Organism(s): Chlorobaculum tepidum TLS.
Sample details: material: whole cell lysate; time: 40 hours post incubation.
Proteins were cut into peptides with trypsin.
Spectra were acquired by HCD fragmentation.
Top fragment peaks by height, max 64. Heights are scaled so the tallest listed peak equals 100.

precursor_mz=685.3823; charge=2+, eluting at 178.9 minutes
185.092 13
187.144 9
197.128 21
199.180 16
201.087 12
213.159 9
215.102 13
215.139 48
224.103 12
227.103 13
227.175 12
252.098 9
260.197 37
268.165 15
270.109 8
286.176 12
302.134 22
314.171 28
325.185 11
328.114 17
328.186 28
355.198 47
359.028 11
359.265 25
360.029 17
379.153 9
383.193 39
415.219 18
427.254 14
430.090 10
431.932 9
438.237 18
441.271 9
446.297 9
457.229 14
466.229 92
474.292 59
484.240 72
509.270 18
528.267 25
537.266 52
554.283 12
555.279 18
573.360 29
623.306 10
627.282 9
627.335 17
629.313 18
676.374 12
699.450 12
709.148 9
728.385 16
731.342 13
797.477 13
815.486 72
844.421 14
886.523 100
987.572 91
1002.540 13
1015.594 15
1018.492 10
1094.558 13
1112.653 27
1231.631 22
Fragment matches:
260.197 y2 +LK
359.265 y3 +V
474.292 y4 +D
573.360 y5 +V
815.486 y7 +EL
886.523 y8 +A
987.572 y9 +T
270.109 b3 +(-17.03)-QSA
383.193 b4 +L
484.240 b5 +T
555.279 b6 +A
797.477 y7-H2O
252.098 b3-H2O
466.229 b5-H2O
537.266 b6-H2O
355.198 a4
676.374 prec-H2O²⁺
187.144 int. LT-CO
197.128 int. LT-H2O
201.087 int. AE
213.159 int. LV
215.102 int. VD
215.139 int. LT
268.165 int. ALT-H2O
286.176 int. ALT
302.134 int. TAE
314.171 int. AEL
328.186 int. LVD
415.219 int. LTAE
427.254 int. LVDV
457.229 int. ELVD
Peptide candidates:
#1 (-17.03)-QSALTAELVDVLK [firm]
Molecular formula: C61H104N14O21; Precursor error: +0.0 ppm; Cleavages seen: 8 of 12; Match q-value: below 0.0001; From protein: Pentapeptide repeat family protein (CT0572, Q8KEW0); Location: 341-353; Protein's organism: Chlorobaculum tepidum; Measured neutral mass: 1368.750 Da; Order taken from the database: Q1-A3, E7-L8, L12-K13
Probably co-isolated: KIMDEGGLVPDDLIISLVK (3+), giving y4 446.297, b7 731.342, b8 844.421, y10 1112.653